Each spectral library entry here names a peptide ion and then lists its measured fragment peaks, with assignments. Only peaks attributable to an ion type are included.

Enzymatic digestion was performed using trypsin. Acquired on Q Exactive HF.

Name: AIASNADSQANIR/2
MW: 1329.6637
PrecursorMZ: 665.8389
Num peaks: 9
157.133 999 a2
175.120 319 y1
185.129 593 b2
473.283 186 y4
688.374 560 y6
803.401 515 y7
874.433 265 y8
988.489 148 y9
1146.552 271 y11
Probability correct: 0.99